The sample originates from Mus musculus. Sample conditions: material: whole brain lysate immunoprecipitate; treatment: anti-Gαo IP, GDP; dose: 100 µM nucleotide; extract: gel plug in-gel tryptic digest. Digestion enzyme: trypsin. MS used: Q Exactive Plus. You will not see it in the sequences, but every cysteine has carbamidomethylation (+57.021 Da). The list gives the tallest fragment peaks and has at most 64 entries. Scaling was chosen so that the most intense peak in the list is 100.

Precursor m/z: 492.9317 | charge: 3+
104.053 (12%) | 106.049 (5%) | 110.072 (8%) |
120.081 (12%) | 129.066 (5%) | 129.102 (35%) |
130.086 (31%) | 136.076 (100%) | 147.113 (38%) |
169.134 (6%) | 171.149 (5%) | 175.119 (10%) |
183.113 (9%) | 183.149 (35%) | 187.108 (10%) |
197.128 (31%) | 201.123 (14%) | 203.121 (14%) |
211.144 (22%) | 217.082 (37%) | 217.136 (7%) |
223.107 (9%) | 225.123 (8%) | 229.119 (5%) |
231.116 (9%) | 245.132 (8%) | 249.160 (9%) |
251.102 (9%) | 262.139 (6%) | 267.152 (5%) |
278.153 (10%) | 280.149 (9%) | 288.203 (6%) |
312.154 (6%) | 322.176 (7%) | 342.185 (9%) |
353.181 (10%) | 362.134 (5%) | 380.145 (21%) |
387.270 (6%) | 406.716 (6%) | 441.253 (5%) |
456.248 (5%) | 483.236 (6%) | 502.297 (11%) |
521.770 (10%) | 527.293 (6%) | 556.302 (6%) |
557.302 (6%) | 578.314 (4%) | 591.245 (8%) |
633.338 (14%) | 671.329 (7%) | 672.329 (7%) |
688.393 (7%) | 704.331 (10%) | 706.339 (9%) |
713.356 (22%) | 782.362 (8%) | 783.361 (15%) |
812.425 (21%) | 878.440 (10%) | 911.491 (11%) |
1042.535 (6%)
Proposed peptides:
1. (pyro)-QLPLMVVGEHKDK (high, 90%)
Chemical formula: C66H109N17O19S; Share of listed intensity explained: 35%; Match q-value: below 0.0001; Organism: Mus musculus; Neutral mass: 1475.773 Da
Marked peaks:
104.053,imm M
110.072,imm H
129.102,y1-H2O
130.086,y1-NH3
147.113,y1
187.108,y3-NH3++
197.128,a2
225.123,b2
262.139,y2
322.176,b3
342.185,PLM internal
406.716,y7++
441.253,PLMV internal
456.248,y8++
521.770,y9++
527.293,y4
578.314,y10++
713.356,y6
812.425,y7
911.491,y8
1042.535,y9